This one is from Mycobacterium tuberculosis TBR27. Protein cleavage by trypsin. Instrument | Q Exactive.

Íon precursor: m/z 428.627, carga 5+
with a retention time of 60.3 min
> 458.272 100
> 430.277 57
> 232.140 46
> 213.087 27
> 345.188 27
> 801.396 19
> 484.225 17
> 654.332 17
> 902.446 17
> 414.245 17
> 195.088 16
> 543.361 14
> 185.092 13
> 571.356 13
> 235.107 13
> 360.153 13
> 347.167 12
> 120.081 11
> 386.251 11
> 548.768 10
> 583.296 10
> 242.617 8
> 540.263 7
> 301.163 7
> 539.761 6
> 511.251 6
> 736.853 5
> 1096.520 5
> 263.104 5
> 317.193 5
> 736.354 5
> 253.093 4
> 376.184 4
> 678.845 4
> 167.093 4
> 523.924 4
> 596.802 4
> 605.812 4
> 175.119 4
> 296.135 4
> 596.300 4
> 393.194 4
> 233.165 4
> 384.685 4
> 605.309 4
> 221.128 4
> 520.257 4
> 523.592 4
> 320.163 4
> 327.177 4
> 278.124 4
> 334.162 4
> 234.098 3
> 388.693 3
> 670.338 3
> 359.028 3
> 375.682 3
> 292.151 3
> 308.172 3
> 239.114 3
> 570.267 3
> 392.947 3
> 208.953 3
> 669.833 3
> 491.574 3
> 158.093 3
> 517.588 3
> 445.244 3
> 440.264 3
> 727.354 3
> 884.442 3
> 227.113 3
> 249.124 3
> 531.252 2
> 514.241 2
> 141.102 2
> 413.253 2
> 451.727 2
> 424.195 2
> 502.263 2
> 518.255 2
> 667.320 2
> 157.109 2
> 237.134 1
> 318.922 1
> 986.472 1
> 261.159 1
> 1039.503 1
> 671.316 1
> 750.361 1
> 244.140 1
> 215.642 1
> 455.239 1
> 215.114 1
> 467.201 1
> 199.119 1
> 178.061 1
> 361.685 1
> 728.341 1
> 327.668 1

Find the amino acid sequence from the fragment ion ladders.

Precursor (5+) at m/z 428.627: neutral mass 2138.099 Da.

Reading from the C-terminal end, the y series starts at water plus a proton (19.018):
y1 175.119: +156.101 = R
y2 232.140: +57.021 = G
y3 347.167: +115.027 = D
y4 484.225: +137.058 = H
y5 583.296: +99.071 = V
y6 654.332: +71.036 = A
y7 801.396: +147.064 = F
y8 902.446: +101.050 = T
y9 1039.503: +137.057 = H
y10 1096.520: +57.017 = G
Last y ion to MH+: 1042.59 = residues left unassigned

Stepping through the b ions from the N-terminus, beginning from a proton (1.007):
b2 244.140: +243.133 = a gap that could be D + K, or R + S
b3 345.188: +101.048 = T
b4 458.272: +113.084 = L/I
b5 571.356: +113.084 = L/I

Given the precursor mass, the b ion at 571.356 and the y ion at 1096.520 break bonds that are 472.24 apart: residues left unassigned

Partial sequence: <gap 243.133>TLL<gap 472.24>GHTFAVHDGR. I and L are not distinguished.

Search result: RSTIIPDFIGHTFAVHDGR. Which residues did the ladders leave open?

243.133: RS, 243.133 by calculation
472.24: PDFI, 472.232 by calculation
Whole peptide: calculated 2138.102 Da, measured 2138.099.

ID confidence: 0.99
Fragment assignments: y1 175.119 | y2 232.140 | y3 347.167 | y4 484.225 | y4++ 242.617 | y5 583.296 | y5++ 292.151 | y6 654.332 | y6++ 327.668 | y7 801.396 | y8 902.446 | y8++ 451.727 | y9 1039.503 | y9++ 520.257 | y10 1096.520 | y10++ 548.768 | y11++ 605.309 | y12++ 678.845 | y13++ 736.354 | y14+++ 523.592 | b2 244.140 | b3 345.188 | b4 458.272 | b5 571.356 | y1-H2O 157.109 | y1-NH3 158.093 | y2-NH3 215.114 | y4-NH3 467.201 | y8-H2O 884.442 | y9-H2O++ 511.251 | y10-H2O++ 539.761 | y11-H2O++ 596.300 | y11-NH3++ 596.802 | y12-H2O++ 669.833 | y13-H2O++ 727.354 | b2-NH3 227.113 | b3-H2O 327.177 | b4-H2O 440.264 | b4-NH3++ 221.128 | a3 317.193 | a4 430.277 | a5 543.361 | int. GH-CO 167.093 | int. PD-CO 185.092 | int. GH 195.088 | int. PD 213.087 | int. FI-CO 233.165 | int. DF-CO 235.107 | int. VH 237.134 | int. HT 239.114 | int. TF 249.124 | int. HD 253.093 | int. FI 261.159 | int. DF 263.104 | int. GHT-H2O 278.124 | int. GHT 296.135 | int. IGH 308.172 | int. TFA 320.163 | int. PDF 360.153 | int. DFI 376.184 | int. FIGH 455.239 | int. PDFIGH 667.320 | imm. F 120.081 | y14+++ isotope 523.924 | y10-H2O++ isotope 540.263 | y11++ isotope 605.812 | y12-H2O++ isotope 670.338 | y13++ isotope 736.853